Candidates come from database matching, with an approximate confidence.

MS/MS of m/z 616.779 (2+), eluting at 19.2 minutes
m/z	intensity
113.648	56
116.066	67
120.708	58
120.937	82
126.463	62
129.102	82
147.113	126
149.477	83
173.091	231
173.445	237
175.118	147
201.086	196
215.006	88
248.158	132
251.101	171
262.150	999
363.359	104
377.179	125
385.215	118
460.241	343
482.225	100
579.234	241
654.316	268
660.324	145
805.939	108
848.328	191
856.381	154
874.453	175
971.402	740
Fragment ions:
  175.12 y1 +R
  262.15 y2 +S
  377.18 y3 +D
  579.23 y5 +SD
  848.33 y8 +PGD
  385.22 b3 +[+27.9949]-ISR
  654.32 b6 +PGD
  856.38 b8 +SD
  971.40 b9 +D
Candidates, best first: {"[+27.9949]-ISRPGDSDDSR": "tentative, 40%", "IS[+27.9949]RPGDSDDSR": "tentative, 40%"}
Protein's organism: Mus musculus | Measured neutral mass: 1231.543 Da

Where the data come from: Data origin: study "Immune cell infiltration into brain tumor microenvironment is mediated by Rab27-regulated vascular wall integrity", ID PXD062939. The sample was sourced from Mus musculus. Protease for the digest: trypsin. The spectra were recorded on Orbitrap Fusion.